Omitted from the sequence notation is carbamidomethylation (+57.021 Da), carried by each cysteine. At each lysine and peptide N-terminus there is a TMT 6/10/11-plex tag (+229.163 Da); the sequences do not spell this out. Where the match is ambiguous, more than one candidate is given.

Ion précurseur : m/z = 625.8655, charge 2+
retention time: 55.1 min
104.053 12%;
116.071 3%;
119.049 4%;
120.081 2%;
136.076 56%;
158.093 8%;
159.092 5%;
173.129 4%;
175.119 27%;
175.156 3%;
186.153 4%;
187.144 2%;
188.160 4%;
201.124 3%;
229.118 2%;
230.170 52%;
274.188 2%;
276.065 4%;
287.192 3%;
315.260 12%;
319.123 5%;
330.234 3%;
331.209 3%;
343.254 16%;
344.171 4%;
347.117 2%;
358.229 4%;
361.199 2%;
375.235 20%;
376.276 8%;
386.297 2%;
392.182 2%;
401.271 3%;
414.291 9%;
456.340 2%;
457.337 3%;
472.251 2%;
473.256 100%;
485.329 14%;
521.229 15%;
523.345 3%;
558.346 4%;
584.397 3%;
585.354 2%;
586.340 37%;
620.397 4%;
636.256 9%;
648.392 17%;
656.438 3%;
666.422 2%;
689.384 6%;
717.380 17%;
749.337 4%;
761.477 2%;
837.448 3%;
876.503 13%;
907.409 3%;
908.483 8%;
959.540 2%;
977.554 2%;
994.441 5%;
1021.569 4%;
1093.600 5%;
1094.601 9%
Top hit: LAAYLDTVR
Confidence: tentative, 60%
Other contenders: LAAYIDTVR (tentative, 40%)
Precursor neutral mass: 1249.716 Da
Fragment matches for the first candidate:
175.119  y1
274.188  y2
375.235  y3
837.448  y7
908.483  y8
343.254  b1
414.291  b2
485.329  b3
648.392  b4
761.477  b5
876.503  b6
977.554  b7
158.093  y1-NH3
472.251  y4-H2O
959.540  b7-H2O
315.260  a1
386.297  a2
457.337  a3
620.397  a4
392.182  internal YLD
136.076  immonium Y
230.170  tag ion
Looks chimeric with: GADIMYSGTIDCWR (3+, m/z 625.29): b2 358.229, y2 361.199, b3 473.256, y3 521.229, b4 586.340, y4 636.256, b5 717.380, y5 749.337, y7 907.409, y8 994.441

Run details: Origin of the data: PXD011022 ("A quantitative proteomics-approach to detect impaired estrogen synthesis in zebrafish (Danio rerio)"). In terms of species, the sample is from Danio rerio. The sample: material: testis; time: 21 days exposure. Enzymatic digestion was performed using trypsin. Recorded on Q Exactive.